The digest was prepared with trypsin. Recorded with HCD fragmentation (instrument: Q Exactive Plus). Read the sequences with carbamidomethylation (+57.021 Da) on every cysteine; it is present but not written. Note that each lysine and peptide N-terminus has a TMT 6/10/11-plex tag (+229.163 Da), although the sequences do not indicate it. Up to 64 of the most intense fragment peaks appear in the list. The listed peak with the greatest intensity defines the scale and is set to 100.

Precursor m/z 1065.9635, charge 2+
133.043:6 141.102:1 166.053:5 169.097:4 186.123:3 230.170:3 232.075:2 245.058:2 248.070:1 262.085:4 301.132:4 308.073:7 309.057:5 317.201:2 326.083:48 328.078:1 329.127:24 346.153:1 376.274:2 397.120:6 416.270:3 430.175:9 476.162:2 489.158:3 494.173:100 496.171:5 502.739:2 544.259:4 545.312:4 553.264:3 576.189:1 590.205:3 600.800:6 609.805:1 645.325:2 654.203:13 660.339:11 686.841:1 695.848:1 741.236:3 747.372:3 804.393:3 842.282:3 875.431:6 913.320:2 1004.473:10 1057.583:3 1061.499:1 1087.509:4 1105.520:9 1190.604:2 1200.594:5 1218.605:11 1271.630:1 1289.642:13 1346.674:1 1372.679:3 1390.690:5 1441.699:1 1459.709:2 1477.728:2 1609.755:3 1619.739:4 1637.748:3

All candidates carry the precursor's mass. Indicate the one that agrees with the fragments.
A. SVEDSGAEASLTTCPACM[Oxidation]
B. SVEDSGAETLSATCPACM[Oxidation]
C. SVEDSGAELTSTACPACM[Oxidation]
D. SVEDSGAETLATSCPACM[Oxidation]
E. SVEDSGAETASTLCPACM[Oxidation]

D: SVEDSGAETLATSCPACM[Oxidation]. The number of matched b and y ions is 15 for A, 18 for B, 17 for C, 22 for D and 16 for E.

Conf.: almost certain
Annotation: immonium C(cam) at 133.043, internal PA-CO at 141.102, y1 at 166.053, internal PA at 169.097, tag ion at 230.170, internal AC at 232.075, internal SC at 248.070, y2-CH4SO at 262.085, y2-H2O at 308.073, b1 at 317.201, y2 at 326.083, internal CPA at 329.127, y3 at 397.120, b2 at 416.270, y4-CH4SO at 430.175, y4-H2O at 476.162, internal CPAC at 489.158, y4 at 494.173, b3 at 545.312, y5-CH4SO at 590.205, y5 at 654.203, b4 at 660.339, y6 at 741.236, b5 at 747.372, b6 at 804.393, y7 at 842.282, b7 at 875.431, y8 at 913.320, b8 at 1004.473, b9-H2O at 1087.509, b9 at 1105.520, a10 at 1190.604, b10-H2O at 1200.594, b10 at 1218.605, b11-H2O at 1271.630, b11 at 1289.642, b12-H2O at 1372.679, b12 at 1390.690, b13-H2O at 1459.709, b13 at 1477.728, a14 at 1609.755, b14-H2O at 1619.739, b14 at 1637.748